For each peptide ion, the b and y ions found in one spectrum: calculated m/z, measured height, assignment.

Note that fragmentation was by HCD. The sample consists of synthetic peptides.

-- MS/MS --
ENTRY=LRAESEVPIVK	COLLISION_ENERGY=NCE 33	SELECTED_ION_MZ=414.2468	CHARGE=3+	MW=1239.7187
147.11 | 0.454 (y1) / 228.66 | 0.286 (y4^2) / 246.18 | 0.591 (y2) / 270.19 | 0.058 (b2) / 359.27 | 0.121 (y3) / 456.32 | 0.640 (y4) /
470.27 | 0.235 (b4) / 555.39 | 0.044 (y5) / 557.30 | 0.218 (b5) / 686.35 | 1.000 (b6) / 785.42 | 0.058 (b7)

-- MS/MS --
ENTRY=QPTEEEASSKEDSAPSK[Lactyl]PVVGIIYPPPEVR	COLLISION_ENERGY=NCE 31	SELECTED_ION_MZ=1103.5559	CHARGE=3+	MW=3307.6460
175.12 | 0.340 (y1) / 226.12 | 0.042 (b2) / 274.19 | 0.147 (y2) / 299.17 | 0.031 (y5^2) / 327.17 | 0.077 (b3) / 347.70 | 0.233 (y6^2) /
429.23 | 0.050 (y7^2) / 456.21 | 0.046 (b4) / 500.28 | 0.097 (y4) / 597.34 | 0.199 (y5) / 694.39 | 1.000 (y6) / 785.33 | 0.055 (b7) /
857.45 | 0.741 (y7) / 872.36 | 0.165 (b8) / 910.52 | 0.035 (y16^2) / 970.54 | 0.228 (y8) / 1083.62 | 0.083 (y9) / 1087.49 | 0.020 (b10) /
1140.64 | 0.784 (y10) / 1216.53 | 0.160 (b11) / 1219.15 | 0.039 (y22^2) / 1239.71 | 0.308 (y11) / 1262.67 | 0.110 (y23^2) / 1298.19 | 0.097 (y24^2) /
1362.71 | 0.344 (y25^2) / 1427.23 | 0.120 (y26^2) / 1435.83 | 0.552 (y13) / 1491.75 | 0.065 (y27^2) / 1586.68 | 0.094 (b15)

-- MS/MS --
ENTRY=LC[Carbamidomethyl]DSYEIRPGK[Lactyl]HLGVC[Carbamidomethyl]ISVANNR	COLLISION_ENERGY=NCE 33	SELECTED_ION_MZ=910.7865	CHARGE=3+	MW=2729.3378
175.12 | 0.242 (y1) / 289.16 | 0.064 (y2) / 403.20 | 0.095 (y3) / 474.24 | 0.292 (y4) / 573.31 | 0.190 (y5) / 601.82 | 0.190 (y11^2) /
660.34 | 1.000 (y6) / 773.43 | 0.643 (y7) / 849.92 | 0.338 (b14^2) / 1037.47 | 0.053 (b8) / 1079.52 | 0.069 (b18^2) / 1089.55 | 0.448 (y10) /
1278.62 | 0.147 (b22^2)

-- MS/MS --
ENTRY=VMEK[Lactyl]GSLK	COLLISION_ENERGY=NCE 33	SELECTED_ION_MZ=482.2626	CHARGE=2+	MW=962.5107
147.11 | 0.459 (y1) / 231.12 | 0.145 (b2) / 260.20 | 0.443 (y2) / 347.23 | 0.123 (y3) / 360.16 | 0.021 (b3) / 404.25 | 0.296 (y4) /
432.73 | 0.106 (y7^2) / 604.37 | 0.360 (y5) / 733.41 | 1.000 (y6) / 864.45 | 0.865 (y7)

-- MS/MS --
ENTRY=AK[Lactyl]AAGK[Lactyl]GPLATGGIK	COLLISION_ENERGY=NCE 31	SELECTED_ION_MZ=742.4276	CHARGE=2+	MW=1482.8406
147.11 | 0.121 (y1) / 260.20 | 0.031 (y2) / 272.16 | 1.000 (b2) / 317.22 | 0.033 (y3) / 343.20 | 0.784 (b3) / 374.24 | 0.130 (y4) /
378.73 | 0.004 (y8^2) / 414.23 | 0.125 (b4) / 469.77 | 0.006 (b9^2) / 471.26 | 0.095 (b5) / 475.29 | 0.140 (y5) / 507.30 | 0.005 (y10^2) /
535.81 | 0.032 (y11^2) / 546.32 | 0.140 (y6) / 606.85 | 0.029 (y13^2) / 659.41 | 0.042 (y7) / 671.37 | 0.083 (b6) / 706.91 | 0.023 (y14^2) /
728.39 | 0.050 (b7) / 756.46 | 0.233 (y8) / 813.48 | 0.709 (y9) / 1009.57 | 0.009 (b10) / 1013.60 | 0.167 (y10) / 1070.62 | 0.487 (y11) /
1110.62 | 0.004 (b11) / 1141.66 | 0.373 (y12) / 1167.64 | 0.002 (b12) / 1212.69 | 0.551 (y13) / 1337.74 | 0.010 (b14) / 1412.81 | 0.004 (y14)

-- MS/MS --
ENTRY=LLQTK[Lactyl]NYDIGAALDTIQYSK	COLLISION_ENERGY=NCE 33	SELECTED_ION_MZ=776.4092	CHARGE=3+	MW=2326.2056
147.11 | 0.174 (y1) / 227.18 | 0.146 (b2) / 234.14 | 0.226 (y2) / 355.23 | 0.222 (b3) / 397.21 | 0.449 (y3) / 456.28 | 0.076 (b4) /
467.26 | 0.066 (b7^2) / 524.77 | 0.097 (b8^2) / 525.27 | 0.419 (y4) / 609.82 | 0.208 (b10^2) / 638.35 | 0.158 (y5) / 656.40 | 0.196 (b5) /
739.40 | 0.364 (y6) / 770.44 | 0.198 (b6) / 836.41 | 0.156 (y15^2) / 854.43 | 1.000 (y7) / 933.50 | 0.132 (b7) / 967.51 | 0.631 (y8) /
1038.55 | 0.385 (y9) / 1048.53 | 0.640 (b8) / 1109.58 | 0.181 (y10) / 1161.61 | 0.065 (b9) / 1166.61 | 0.547 (y11) / 1218.64 | 0.104 (b10) /
1279.69 | 0.059 (y12) / 1360.71 | 0.041 (b12)

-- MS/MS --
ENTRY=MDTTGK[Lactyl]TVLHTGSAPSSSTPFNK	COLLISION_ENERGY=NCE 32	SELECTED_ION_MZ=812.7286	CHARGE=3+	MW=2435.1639
147.11 | 0.226 (y1) / 247.07 | 0.759 (b2) / 261.16 | 0.291 (y2) / 348.12 | 0.325 (b3) / 408.22 | 0.048 (y3) / 434.21 | 0.019 (y8^2) /
449.17 | 0.090 (b4) / 482.74 | 0.374 (y9^2) / 505.28 | 1.000 (y4) / 590.29 | 0.103 (y12^2) / 606.32 | 0.115 (y5) / 693.36 | 0.069 (y6) /
706.31 | 0.083 (b6) / 709.34 | 0.145 (y14^2) / 765.88 | 0.128 (y15^2) / 780.39 | 0.192 (y7) / 785.38 | 0.052 (b15^2) / 815.42 | 0.145 (y16^2) /
865.94 | 0.315 (y17^2) / 867.42 | 0.172 (y8) / 964.47 | 0.657 (y9) / 966.00 | 0.174 (y18^2) / 994.51 | 0.458 (y19^2) / 1035.51 | 0.121 (y10) /
1045.03 | 0.341 (y20^2) / 1095.56 | 0.175 (y21^2) / 1122.54 | 0.150 (y11) / 1153.07 | 0.211 (y22^2) / 1156.57 | 0.059 (b10) / 1179.56 | 0.413 (y12) /
1257.61 | 0.005 (b11) / 1280.61 | 0.218 (y13) / 1314.64 | 0.012 (b12) / 1417.67 | 0.216 (y14) / 1472.70 | 0.018 (b14) / 1530.75 | 0.009 (y15)

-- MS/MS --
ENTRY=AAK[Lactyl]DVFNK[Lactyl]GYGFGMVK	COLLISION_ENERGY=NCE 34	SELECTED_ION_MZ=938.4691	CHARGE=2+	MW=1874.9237
143.08 | 0.093 (b2) / 147.11 | 0.312 (y1) / 246.18 | 0.234 (y2) / 343.20 | 0.725 (b3) / 377.22 | 0.101 (y3) / 434.24 | 0.446 (y4) /
458.22 | 0.721 (b4) / 557.29 | 0.210 (b5) / 581.31 | 0.263 (y5) / 638.33 | 0.695 (y6) / 704.36 | 0.052 (b6) / 801.40 | 0.248 (y7) /
818.40 | 0.049 (b7) / 858.42 | 1.000 (y8) / 1058.53 | 0.460 (y9) / 1172.58 | 0.602 (y10) / 1319.65 | 0.857 (y11) / 1418.71 | 0.224 (y12) /
1533.74 | 0.367 (y13)

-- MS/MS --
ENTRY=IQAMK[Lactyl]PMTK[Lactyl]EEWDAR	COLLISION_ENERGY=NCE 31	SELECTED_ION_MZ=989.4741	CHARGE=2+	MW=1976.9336
175.12 | 0.081 (y1) / 242.15 | 0.484 (b2) / 246.16 | 0.342 (y2) / 313.19 | 0.605 (b3) / 361.18 | 0.040 (y3) / 444.23 | 0.083 (b4) /
547.26 | 0.040 (y4) / 644.34 | 0.049 (b5) / 667.81 | 0.044 (y10^2) / 676.30 | 0.106 (y5) / 716.35 | 0.009 (b11^2) / 741.40 | 0.007 (b6) /
805.35 | 0.086 (y6) / 932.93 | 0.007 (y14^2) / 973.48 | 0.013 (b8) / 1005.46 | 0.057 (y7) / 1106.51 | 0.095 (y8) / 1237.55 | 0.053 (y9) /
1334.60 | 1.000 (y10) / 1534.72 | 0.072 (y11) / 1617.77 | 0.010 (b12) / 1665.76 | 0.024 (y12) / 1736.80 | 0.066 (y13)

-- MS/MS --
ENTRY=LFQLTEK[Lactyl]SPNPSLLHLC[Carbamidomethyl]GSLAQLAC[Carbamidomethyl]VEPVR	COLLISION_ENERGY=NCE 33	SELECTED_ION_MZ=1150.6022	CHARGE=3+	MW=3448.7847
175.12 | 0.509 (y1) / 261.16 | 0.315 (b2) / 371.24 | 0.222 (y3) / 389.22 | 1.000 (b3) / 759.38 | 0.168 (y6) / 1167.61 | 0.663 (y21^2) /
1399.74 | 0.203 (y13) / 1588.81 | 0.354 (b28^2)

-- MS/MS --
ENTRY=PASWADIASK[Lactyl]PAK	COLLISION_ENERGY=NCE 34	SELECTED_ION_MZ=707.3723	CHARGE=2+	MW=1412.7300
147.11 | 0.311 (y1) / 169.10 | 0.861 (b2) / 218.15 | 0.120 (y2) / 256.13 | 0.673 (b3) / 315.20 | 1.000 (y3) / 442.21 | 0.090 (b4) /
513.25 | 0.040 (b5) / 515.32 | 0.209 (y4) / 602.35 | 0.252 (y5) / 628.27 | 0.229 (b6) / 634.32 | 0.038 (b12^2) / 673.39 | 0.366 (y6) /
741.36 | 0.265 (b7) / 786.47 | 0.266 (y7) / 812.39 | 0.050 (b8) / 899.43 | 0.048 (b9) / 901.50 | 0.475 (y8) / 972.54 | 0.636 (y9) /
1158.62 | 0.261 (y10) / 1245.65 | 0.465 (y11) / 1316.68 | 0.196 (y12)

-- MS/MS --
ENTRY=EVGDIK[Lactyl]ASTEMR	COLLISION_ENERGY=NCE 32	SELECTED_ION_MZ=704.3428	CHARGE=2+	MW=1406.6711
175.12 | 0.546 (y1) / 229.12 | 0.227 (b2) / 286.14 | 0.106 (b3) / 306.16 | 0.239 (y2) / 401.17 | 0.229 (b4) / 435.20 | 0.083 (y3) /
447.72 | 0.049 (y7^2) / 504.26 | 0.114 (y8^2) / 514.25 | 0.088 (b5) / 536.25 | 0.106 (y4) / 590.29 | 0.051 (y10^2) / 617.29 | 0.011 (b11^2) /
623.28 | 0.344 (y5) / 639.82 | 0.020 (y11^2) / 694.32 | 1.000 (y6) / 714.37 | 0.051 (b6) / 785.40 | 0.003 (b7) / 894.43 | 0.755 (y7) /
1007.52 | 0.306 (y8) / 1122.55 | 0.054 (y9) / 1179.57 | 0.291 (y10)